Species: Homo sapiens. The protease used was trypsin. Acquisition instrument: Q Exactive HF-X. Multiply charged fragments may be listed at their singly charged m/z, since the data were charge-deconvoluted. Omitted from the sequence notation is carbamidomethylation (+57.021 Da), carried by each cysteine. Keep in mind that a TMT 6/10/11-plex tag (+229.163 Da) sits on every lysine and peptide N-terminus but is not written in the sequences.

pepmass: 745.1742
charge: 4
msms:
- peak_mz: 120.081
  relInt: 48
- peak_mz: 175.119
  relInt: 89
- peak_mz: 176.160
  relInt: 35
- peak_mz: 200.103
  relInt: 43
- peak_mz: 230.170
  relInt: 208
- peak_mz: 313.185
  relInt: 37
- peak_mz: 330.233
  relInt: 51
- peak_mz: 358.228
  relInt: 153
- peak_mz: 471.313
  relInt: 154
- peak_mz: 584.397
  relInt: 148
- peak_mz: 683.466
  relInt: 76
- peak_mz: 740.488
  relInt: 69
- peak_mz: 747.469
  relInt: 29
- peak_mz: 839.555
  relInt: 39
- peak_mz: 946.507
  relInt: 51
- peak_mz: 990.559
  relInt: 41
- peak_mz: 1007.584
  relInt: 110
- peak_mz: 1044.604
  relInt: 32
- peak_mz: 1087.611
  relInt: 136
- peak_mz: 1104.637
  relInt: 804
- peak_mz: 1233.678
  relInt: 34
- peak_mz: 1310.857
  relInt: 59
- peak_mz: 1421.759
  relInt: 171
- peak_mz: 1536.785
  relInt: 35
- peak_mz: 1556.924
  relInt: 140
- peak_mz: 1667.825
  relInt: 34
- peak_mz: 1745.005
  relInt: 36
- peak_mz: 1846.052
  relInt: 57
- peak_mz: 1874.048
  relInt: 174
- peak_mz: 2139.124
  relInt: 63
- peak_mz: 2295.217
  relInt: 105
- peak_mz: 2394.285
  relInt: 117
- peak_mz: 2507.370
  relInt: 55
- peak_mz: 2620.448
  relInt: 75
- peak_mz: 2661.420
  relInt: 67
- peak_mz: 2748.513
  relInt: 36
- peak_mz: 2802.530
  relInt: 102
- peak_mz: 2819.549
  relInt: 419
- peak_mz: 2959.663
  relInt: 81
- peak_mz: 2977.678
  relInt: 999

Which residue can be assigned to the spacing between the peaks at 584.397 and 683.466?
gap=99.069; residue=valine (V); residue mass=99.068

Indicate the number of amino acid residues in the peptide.
Residues: 20.

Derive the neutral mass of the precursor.
2976.668 Da, i.e. (m/z − 1.00728) × 4.

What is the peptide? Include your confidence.
QLIVGVNKMDSTEPPYSQKR (prob. 99%)

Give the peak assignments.
175.12,y1
230.17,intact tag
330.23,a1
358.23,b1
471.31,b2
584.40,b3
683.47,b4
740.49,b5
747.47,y4
839.56,b6
990.56,y6-NH3
1007.58,y6
1087.61,y7-NH3
1104.64,y7
1233.68,y8
1310.86,b8
1421.76,y10
1536.79,y11
1556.92,b10
1667.83,y12
1745.01,b12
1846.05,a13
1874.05,b13
2139.12,y14
2295.22,y16
2394.29,y17
2507.37,y18
2620.45,y19
2977.68,precursor